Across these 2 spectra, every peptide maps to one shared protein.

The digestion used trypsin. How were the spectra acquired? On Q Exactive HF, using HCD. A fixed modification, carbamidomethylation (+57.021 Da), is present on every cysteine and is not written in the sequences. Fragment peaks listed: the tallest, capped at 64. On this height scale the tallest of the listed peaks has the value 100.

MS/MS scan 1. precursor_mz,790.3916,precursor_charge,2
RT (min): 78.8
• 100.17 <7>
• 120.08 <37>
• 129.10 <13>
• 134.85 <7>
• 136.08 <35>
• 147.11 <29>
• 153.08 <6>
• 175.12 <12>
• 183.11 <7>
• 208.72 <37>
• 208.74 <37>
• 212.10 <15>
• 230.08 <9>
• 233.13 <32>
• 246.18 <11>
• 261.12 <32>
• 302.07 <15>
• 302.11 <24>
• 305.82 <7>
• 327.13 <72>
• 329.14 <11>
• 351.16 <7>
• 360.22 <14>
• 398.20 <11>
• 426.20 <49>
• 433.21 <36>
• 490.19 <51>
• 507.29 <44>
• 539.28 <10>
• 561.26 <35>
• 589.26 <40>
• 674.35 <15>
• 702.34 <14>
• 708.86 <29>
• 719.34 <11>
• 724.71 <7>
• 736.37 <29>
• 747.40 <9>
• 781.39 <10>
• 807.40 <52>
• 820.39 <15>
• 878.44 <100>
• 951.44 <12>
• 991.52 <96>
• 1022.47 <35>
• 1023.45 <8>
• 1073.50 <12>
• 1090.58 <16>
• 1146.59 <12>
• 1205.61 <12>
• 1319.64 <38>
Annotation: 147.11 y1; 246.18 y2; 360.22 y3; 507.29 y4; 736.37 y6; 807.40 y7; 878.44 y8; 991.52 y9; 1090.58 y10; 1205.61 y11; 1319.64 y12; 708.86 y13²⁺; 261.12 b2; 490.19 b4; 589.26 b5; 702.34 b6; 1073.50 b10; 129.10 y1-H2O; 719.34 y6-NH3; 233.13 a2; 561.26 a5; 674.35 a6; 781.39 prec-H2O²⁺; 212.10 int PN; 230.08 int ND; 327.13 int PND; 329.14 int NDV; 426.20 int PNDV; 539.28 int PNDVL; 120.08 imm F; 136.08 imm Y
Ranking:
1. YPNDVLAANDFNVK: confident, 99%

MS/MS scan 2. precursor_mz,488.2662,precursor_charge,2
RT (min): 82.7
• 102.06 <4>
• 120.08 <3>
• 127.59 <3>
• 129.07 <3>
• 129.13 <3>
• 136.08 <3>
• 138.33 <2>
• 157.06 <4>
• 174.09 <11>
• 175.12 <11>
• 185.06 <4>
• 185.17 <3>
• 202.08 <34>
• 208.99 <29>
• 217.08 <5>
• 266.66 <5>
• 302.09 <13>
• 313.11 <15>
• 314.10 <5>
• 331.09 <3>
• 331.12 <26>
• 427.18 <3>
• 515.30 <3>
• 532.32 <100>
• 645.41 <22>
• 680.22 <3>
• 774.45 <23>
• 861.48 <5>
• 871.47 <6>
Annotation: 175.12 y1; 532.32 y4; 266.66 y4²⁺; 645.41 y5; 774.45 y6; 861.48 y7; 202.08 b2; 331.12 b3; 515.30 y4-NH3; 185.06 b2-NH3; 313.11 b3-H2O; 314.10 b3-NH3; 427.18 b4-NH3; 174.09 a2; 217.08 int SE; 102.06 imm E; 120.08 imm F
Ranking:
1. NSEIPFLR: confident, 99%

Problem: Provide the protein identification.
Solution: Cell division ATP-binding protein FtsE (ftsE, A0A3S6QMU9, Liquorilactobacillus hordei).

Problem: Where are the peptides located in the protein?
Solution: YPNDVLAANDFNVK (11-24), NSEIPFLR (71-78).

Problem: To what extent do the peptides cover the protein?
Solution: 10% (22 of 229 residues).